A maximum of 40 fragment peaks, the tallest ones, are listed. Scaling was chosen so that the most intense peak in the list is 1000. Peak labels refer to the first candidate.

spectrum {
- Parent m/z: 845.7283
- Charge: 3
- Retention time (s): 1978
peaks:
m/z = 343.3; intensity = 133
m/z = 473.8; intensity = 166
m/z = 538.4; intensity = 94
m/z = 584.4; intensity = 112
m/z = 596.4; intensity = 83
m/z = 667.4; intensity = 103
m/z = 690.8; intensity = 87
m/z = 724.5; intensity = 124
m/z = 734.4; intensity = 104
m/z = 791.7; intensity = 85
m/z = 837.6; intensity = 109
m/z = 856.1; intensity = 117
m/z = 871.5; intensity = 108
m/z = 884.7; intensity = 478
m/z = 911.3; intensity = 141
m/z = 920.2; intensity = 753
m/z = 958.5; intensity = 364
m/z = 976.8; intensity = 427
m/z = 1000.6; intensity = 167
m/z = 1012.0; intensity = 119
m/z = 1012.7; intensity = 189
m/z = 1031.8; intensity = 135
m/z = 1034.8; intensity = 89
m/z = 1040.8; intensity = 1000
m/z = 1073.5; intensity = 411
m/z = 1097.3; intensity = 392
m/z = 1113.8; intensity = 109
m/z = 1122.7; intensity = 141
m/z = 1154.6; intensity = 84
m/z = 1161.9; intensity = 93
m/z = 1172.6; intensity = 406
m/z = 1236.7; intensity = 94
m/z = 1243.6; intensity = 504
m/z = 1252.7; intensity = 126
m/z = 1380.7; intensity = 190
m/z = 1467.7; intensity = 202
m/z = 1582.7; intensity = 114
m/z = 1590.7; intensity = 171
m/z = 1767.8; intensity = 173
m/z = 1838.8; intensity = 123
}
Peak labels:
538.4,y4
667.4,y5 +E
724.5,y6 +G
871.5,y7 +F
958.5,y8 +S
1073.5,y9 +D
1172.6,y10 +V
1243.6,y11 +A
1380.7,y12 +H
690.8,y12(2+)
1467.7,y13 +S
734.4,y13(2+)
1582.7,y14 +D
791.7,y14(2+)
856.1,y16(2+) +GA
1767.8,y17 +G
884.7,y17(2+)
1838.8,y18 +A
920.2,y18(2+)
976.8,y19(2+) +I
1012.0,y20(2+) +A
1040.8,y21(2+) +G
1097.3,y22(2+) +L
1161.9,y23(2+) +E
343.3,b4
584.4,b7 +LGA
1154.6,y10-H2O
Top candidate: AAAELGAIAGGADSHAVDSFGEYAER
Chance of being right: 99%
Theoretical neutral mass: 2534.1674 Da
Precursor mass error: -1.7 ppm

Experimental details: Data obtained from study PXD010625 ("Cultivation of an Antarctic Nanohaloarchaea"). Sample details: run type: fraction series; organism: Candidatus Nanohaloarchaeum antarcticus with Halorubrum lacusprofundi (enrichment co-culture); material: cells (whole cell protein extract); extract: SDS-PAGE gel slice, in-gel trypsin digest; fraction: gel slice below 52 kDa. Cleaved with trypsin. Note that the instrument was Orbitrap Fusion Lumos. Fragments were measured at unit resolution, so match them within 0.5 m/z.